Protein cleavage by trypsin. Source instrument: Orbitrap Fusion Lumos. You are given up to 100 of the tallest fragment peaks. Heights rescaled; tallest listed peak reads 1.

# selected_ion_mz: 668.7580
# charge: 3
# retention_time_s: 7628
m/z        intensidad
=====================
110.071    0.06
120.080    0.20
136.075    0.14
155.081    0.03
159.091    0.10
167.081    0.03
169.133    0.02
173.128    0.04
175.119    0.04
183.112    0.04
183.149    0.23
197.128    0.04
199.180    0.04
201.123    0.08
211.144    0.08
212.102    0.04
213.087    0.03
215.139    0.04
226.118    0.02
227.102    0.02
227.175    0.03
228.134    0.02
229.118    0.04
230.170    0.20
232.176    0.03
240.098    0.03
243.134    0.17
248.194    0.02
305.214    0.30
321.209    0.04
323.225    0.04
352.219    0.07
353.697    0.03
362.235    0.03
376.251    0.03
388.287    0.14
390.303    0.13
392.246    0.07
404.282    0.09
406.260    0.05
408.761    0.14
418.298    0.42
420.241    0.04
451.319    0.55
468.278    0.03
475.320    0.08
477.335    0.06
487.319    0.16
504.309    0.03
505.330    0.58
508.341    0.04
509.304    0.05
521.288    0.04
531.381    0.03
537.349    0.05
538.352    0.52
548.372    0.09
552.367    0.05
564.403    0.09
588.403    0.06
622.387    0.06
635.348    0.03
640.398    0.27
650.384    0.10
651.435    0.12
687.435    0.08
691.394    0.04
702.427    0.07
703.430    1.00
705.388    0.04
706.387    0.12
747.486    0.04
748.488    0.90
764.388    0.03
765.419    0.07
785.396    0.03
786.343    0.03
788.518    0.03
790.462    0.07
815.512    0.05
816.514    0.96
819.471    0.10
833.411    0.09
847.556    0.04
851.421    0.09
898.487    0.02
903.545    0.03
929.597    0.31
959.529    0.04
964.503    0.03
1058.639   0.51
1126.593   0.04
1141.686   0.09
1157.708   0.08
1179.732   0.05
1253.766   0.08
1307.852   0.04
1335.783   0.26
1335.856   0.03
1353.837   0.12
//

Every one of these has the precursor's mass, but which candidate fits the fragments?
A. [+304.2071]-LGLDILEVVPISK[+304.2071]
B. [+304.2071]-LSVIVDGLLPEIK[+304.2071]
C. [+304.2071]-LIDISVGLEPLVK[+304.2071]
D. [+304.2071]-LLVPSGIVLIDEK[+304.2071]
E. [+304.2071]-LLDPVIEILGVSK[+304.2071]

Option A. Matched b and y ion counts: 14 for A, 5 for B, 3 for C, 3 for D and 4 for E.

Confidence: 99%
Peak assignments: y1 = 451.319; y2 = 538.352; y3 = 651.435; y4 = 748.488; y5 = 847.556; b1 = 418.298; b2 = 475.320; b3 = 588.403; b4 = 703.430; b5 = 816.514; b6 = 929.597; b7 = 1058.639; b8 = 1157.708; b10 = 1353.837; a1 = 390.303; a5 = 788.518; VP-CO internal = 169.133; IS-CO internal = 173.128; IS-H2O internal = 183.112; PI-CO internal = 183.149; VP internal = 197.128; IL-CO internal = 199.180; IS internal = 201.123; PI internal = 211.144; LE-CO internal = 215.139; IL internal = 227.175; LD internal = 229.118; LE internal = 243.134; whole tag = 305.214